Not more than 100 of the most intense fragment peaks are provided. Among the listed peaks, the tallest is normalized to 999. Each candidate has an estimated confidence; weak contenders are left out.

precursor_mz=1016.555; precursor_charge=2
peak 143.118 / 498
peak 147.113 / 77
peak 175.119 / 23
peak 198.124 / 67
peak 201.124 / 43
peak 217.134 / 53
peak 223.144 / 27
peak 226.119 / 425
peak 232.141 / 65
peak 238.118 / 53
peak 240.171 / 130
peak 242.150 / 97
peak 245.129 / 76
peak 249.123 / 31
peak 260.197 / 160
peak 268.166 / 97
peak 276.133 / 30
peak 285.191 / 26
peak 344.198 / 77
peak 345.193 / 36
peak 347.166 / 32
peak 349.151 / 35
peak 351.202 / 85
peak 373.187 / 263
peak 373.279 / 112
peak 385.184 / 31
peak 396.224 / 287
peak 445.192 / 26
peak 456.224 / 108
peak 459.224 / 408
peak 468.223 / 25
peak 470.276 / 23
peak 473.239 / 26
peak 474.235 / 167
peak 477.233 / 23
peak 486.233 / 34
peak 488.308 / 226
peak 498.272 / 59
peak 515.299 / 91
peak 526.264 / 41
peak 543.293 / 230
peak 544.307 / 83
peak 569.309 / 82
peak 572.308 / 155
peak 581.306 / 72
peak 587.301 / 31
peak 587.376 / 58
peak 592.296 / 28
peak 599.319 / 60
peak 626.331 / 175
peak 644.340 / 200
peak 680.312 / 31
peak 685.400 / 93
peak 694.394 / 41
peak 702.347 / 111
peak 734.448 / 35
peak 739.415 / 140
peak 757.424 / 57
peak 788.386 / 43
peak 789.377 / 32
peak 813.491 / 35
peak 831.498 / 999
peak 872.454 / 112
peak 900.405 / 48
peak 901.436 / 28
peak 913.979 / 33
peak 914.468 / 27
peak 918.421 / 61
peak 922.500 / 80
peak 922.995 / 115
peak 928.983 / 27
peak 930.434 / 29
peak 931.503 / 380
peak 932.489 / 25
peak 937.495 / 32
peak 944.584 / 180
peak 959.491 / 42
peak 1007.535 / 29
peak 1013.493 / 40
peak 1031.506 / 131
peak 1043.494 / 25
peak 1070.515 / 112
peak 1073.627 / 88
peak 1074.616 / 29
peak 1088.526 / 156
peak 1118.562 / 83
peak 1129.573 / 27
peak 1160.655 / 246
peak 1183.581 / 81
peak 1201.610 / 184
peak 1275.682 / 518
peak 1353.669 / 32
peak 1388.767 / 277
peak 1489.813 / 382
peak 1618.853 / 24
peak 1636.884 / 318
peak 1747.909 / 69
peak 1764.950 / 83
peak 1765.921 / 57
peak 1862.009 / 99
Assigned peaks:
mz,ion
831.498,y7
1275.682,y11
143.118,a1
226.119,int PQ
459.224,int PFVD
1489.813,y13
931.503,y16++
1636.884,y14
396.224,b3
1388.767,y12
373.187,int PQF
1160.655,y10
543.293,b4
488.308,y4
644.340,b5
1201.610,b10
944.584,y8
626.331,b5-H2O
474.235,int PQFT
260.197,y2
1088.526,b9
572.308,int PFVDI
739.415,b6-H2O
240.171,a2
922.995,y16-NH3++
872.454,b7
373.279,y3
1070.515,b9-H2O
702.347,int PQFTID
1862.009,y16
268.166,b2
515.299,a4
1073.627,y9
1764.950,y15
922.500,y16-H2O++
344.198,int PFV
147.113,y1
245.129,int PF
1747.909,y15-NH3
198.124,int PQ-CO
587.376,y5
757.424,b6
217.134,int PF-CO
959.491,b8
526.264,b4-NH3
813.491,y7-H2O
734.448,y6
249.123,int FT
276.133,int QF
445.192,int IDSE
477.233,int FTID
Candidate peptides:
#1 [Carbamidomethyl]-LPQFTIDSEIPFVDILK (prob. 80%)
#2 something else (prob. 20%)

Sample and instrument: The sample was prepared from Psylliodes chrysocephalus. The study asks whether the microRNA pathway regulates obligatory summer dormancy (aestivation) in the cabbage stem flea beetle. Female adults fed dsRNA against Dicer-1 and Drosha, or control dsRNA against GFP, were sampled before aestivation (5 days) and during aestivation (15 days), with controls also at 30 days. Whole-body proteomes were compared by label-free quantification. Sample conditions: material: whole body, adult females (pool of 4). Proteolytic enzyme: trypsin. Precursors were fragmented using HCD; instrument: Q Exactive.